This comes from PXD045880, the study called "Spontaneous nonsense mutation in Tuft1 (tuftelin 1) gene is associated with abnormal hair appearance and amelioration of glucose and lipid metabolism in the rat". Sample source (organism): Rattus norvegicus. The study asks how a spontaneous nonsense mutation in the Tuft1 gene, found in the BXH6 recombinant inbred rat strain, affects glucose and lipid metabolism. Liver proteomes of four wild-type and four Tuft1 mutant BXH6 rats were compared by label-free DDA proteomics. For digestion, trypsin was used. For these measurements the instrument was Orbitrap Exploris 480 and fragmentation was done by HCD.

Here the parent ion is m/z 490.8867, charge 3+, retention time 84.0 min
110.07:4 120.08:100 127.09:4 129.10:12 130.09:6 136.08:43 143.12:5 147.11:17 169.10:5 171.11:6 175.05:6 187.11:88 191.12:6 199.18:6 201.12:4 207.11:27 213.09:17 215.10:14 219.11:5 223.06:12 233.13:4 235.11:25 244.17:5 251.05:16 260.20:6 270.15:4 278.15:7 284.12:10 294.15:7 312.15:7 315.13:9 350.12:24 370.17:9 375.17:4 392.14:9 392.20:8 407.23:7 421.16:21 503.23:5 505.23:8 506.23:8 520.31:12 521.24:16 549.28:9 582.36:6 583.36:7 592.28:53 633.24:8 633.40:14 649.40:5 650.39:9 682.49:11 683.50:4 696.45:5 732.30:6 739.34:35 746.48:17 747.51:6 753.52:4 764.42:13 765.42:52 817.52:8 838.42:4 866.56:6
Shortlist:
  TC(mmts)VAPDVFAENMK, very strong, 99%
Mods: methylthio (MMTS) blocking on C2 | Chemical formula: C62H99N15O20S3 | Calculated mass: 1469.6353 Da | Precursor mass error: +2.0 ppm | Protein's organism: Rattus norvegicus | Precursor neutral mass: 1469.638 Da | Order not shown by the fragments: T1-C2, P5-V7
Annotation: immonium F at 120.08; y5 at 592.28; y6 at 739.34; b3 at 350.12; b4 at 421.16; y1 at 147.11; y4 at 521.24; b2 at 251.05; a2 at 223.06; y1-H2O at 129.10; internal APD at 284.12; internal AEN at 315.13; y6++ at 370.17; y3 at 392.20; internal PDV at 312.15; y2 at 278.15; y1-NH3 at 130.09; b7 at 732.30; y4-H2O at 503.23; y3-NH3 at 375.17
Likely also present: YALLLLM(ox)K (2+, m/z 490.80): b2 at 235.11; y2 at 294.15; y3 at 407.23; y4 at 520.31; y5 at 633.40; y6 at 746.48; y7 at 817.52